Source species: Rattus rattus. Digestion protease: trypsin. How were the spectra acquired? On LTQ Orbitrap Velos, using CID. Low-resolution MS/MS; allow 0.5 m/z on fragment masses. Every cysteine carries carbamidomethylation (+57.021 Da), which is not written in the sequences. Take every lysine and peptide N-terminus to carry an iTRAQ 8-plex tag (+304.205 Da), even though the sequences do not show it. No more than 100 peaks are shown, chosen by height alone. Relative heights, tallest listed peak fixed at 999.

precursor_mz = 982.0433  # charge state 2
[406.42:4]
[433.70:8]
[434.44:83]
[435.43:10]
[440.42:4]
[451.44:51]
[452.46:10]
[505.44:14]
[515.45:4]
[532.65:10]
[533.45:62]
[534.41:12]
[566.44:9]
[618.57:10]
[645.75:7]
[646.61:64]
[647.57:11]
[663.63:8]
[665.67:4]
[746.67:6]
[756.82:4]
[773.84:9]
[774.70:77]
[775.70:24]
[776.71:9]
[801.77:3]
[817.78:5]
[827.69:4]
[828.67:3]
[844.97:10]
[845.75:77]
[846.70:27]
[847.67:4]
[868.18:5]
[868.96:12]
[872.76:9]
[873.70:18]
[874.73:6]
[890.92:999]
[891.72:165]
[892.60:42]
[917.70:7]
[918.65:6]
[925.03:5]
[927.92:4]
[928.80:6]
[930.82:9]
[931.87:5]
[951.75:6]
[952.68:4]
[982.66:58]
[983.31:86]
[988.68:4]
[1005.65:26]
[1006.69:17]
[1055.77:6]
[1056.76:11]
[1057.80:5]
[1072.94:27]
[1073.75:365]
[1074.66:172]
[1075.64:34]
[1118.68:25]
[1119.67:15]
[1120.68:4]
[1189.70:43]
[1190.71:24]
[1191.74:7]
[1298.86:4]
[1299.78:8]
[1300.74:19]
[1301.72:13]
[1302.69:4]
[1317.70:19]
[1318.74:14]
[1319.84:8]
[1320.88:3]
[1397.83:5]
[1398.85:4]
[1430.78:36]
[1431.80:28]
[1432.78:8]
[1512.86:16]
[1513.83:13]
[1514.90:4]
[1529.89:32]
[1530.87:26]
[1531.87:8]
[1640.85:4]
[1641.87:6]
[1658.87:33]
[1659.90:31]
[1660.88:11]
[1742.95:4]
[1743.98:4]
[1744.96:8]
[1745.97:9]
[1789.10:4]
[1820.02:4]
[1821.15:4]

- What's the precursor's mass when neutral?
  1962.072 Da, from (m/z − 1.00728) × 2.

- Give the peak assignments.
  b1 at 434.44 | b1 isotope at 435.43 | y3 at 451.44 | y3 isotope at 452.46 | b2 at 533.45 | b2 isotope at 534.41 | b3 at 646.61 | b3 isotope at 647.57 | b4 at 774.70 | b4 isotope at 775.70 | b5 at 845.75 | b5 isotope at 846.70 | y7 at 890.92 | y7 isotope at 891.72 | y8 at 1005.65 | y8 isotope at 1006.69 | b7 at 1073.75 | b7 isotope at 1074.66 | y9 at 1118.68 | y9 isotope at 1119.67 | y10 at 1189.70 | y10 isotope at 1190.71 | y12 at 1430.78 | y12 isotope at 1431.80 | y13 at 1529.89 | y13 isotope at 1530.87 | b12-NH3 at 1658.87 | b12-NH3 isotope at 1659.90

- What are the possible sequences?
    EVLQALDPQVDYLR, secure, 99%

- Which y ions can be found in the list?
  y3, y7, y8, y9, y10, y12 and y13.